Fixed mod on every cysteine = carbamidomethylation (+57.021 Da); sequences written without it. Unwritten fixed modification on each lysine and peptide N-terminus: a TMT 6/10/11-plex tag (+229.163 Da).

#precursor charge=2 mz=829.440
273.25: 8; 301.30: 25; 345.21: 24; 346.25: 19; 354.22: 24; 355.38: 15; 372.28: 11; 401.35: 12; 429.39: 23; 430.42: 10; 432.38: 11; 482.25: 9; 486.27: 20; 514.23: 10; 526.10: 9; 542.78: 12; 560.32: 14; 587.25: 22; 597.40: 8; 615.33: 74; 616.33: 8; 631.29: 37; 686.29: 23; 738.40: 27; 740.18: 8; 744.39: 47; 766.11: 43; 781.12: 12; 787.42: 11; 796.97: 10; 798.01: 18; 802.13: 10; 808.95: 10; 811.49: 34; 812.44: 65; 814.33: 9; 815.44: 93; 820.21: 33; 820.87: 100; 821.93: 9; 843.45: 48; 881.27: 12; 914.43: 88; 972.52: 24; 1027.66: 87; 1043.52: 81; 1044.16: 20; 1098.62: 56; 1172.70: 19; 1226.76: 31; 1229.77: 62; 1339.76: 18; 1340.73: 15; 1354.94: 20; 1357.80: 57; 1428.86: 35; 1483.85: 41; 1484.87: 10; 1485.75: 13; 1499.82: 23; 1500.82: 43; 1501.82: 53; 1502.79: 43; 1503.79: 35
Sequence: AQGEAEVLAQQER, probability 99%
Modifications: only the fixed ones | Elemental formula: C66[13C]4H117N20[15N]O25 | Backbone bonds with an ion: 12 of 12 | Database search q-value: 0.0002 | From protein: Rab proteins geranylgeranyltransferase component A (PAPYR_4445, A0ABQ8UKE3)
Fragment annotation:
432.38,y3+
560.32,y4+
631.29,y5+
744.39,y6+
843.45,y7+
972.52,y8+
1043.52,y9+
1172.70,y10+
1229.77,y11+
1357.80,y12+
301.30,b1+
429.39,b2+
486.27,b3+
615.33,b4+
686.29,b5+
815.44,b6+
914.43,b7+
1027.66,b8+
1098.62,b9+
1226.76,b10+
1354.94,b11+
1483.85,b12+
1339.76,y12-H2O+
597.40,b4-H2O+
273.25,a1+
401.35,a2+
787.42,a6+
587.25,a4+ or y10++
820.87,precursor-H2O++
616.33,b4+ isotope
1340.73,y12-H2O+ isotope
1484.87,b12+ isotope

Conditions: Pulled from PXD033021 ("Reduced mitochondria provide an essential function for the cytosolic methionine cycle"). Material from Paratrimastix pyriformis was analysed. Conditions of this sample: material: cells; tmt channels: differential centrifugation subcellular fractions (LOPIT). Protease: trypsin. Fragmentation was carried out by CID, with Orbitrap Fusion as the instrument. Fragment masses are of low resolution, good to about 0.5 m/z.